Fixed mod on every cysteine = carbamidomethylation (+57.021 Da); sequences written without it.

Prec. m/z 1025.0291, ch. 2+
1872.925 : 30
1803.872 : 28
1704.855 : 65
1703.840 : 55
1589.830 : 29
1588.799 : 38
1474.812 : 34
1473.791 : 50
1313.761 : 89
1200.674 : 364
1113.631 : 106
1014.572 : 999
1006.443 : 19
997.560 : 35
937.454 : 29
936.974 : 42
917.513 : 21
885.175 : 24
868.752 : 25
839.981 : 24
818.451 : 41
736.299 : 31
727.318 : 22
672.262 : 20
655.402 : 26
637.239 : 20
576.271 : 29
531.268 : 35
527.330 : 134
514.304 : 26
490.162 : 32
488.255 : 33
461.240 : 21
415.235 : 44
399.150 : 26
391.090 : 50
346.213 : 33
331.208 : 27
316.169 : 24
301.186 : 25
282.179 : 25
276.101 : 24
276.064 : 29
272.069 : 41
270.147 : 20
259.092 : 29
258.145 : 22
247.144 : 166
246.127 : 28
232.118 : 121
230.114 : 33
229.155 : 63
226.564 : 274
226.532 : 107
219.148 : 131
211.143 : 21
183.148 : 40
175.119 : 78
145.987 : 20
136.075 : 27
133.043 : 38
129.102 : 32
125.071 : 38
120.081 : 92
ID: FVVDN[+0.9840]CISVPVYQPVGVR
Reliability: 0.99
PTMs: deamidation on N5
Elemental formula: C93H145N23O27S
Theoretical neutral mass: 2048.0401 Da
Precursor mass error: +1.7 ppm
Explained intensity: 63%
Backbone bonds with an ion: 13 of 17
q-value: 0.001
Protein match: ABC-type dipeptide transport system, periplasmic component (Ferpe_0761, H9UBI5)
Residues: 571-588
Protein's organism: Fervidobacterium pennivorans
Assignments:
1872.925 : 30 (?)
1803.872 : 28 (?)
1704.855 : 65 (y15 iso1)
1703.840 : 55 (y15)
1589.830 : 29 (?)
1588.799 : 38 (?)
1474.812 : 34 (?)
1473.791 : 50 (y13)
1313.761 : 89 (y12)
1200.674 : 364 (y11)
1113.631 : 106 (y10)
1014.572 : 999 (y9)
1006.443 : 19 (?)
997.560 : 35 (?)
937.454 : 29 (?)
936.974 : 42 (?)
917.513 : 21 (y8)
885.175 : 24 (?)
868.752 : 25 (?)
839.981 : 24 (?)
818.451 : 41 (y7)
736.299 : 31 (b6)
727.318 : 22 (?)
672.262 : 20 (?)
655.402 : 26 (?)
637.239 : 20 (?)
576.271 : 29 (b5)
531.268 : 35 (?)
527.330 : 134 (y5)
514.304 : 26 (?)
490.162 : 32 (internal VDN[+0.9840]C)
488.255 : 33 (?)
461.240 : 21 (b4)
415.235 : 44 (?)
399.150 : 26 (?)
391.090 : 50 (internal DN[+0.9840]C)
346.213 : 33 (b3)
331.208 : 27 (y3)
316.169 : 24 (?)
301.186 : 25 (?)
282.179 : 25 (?)
276.101 : 24 (?)
276.064 : 29 (internal N[+0.9840]C)
272.069 : 41 (?)
270.147 : 20 (?)
259.092 : 29 (?)
258.145 : 22 (?)
247.144 : 166 (b2)
246.127 : 28 (?)
232.118 : 121 (?)
230.114 : 33 (?)
229.155 : 63 (?)
226.564 : 274 (?)
226.532 : 107 (?)
219.148 : 131 (a2)
211.143 : 21 (?)
183.148 : 40 (?)
175.119 : 78 (y1)
145.987 : 20 (?)
136.075 : 27 (Imm-Y)
133.043 : 38 (Imm-C(cam))
129.102 : 32 (?)
125.071 : 38 (?)
120.081 : 92 (Imm-F)

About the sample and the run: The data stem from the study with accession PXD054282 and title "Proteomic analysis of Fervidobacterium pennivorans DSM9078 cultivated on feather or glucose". Derived from Fervidobacterium pennivorans DSM 9078. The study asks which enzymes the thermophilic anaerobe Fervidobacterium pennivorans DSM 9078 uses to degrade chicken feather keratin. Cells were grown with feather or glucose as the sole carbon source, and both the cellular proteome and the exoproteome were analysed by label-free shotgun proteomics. The sample: strain: DSM 9078; genome: CP003260. Cleaved with trypsin. Measured on Orbitrap Exploris 480.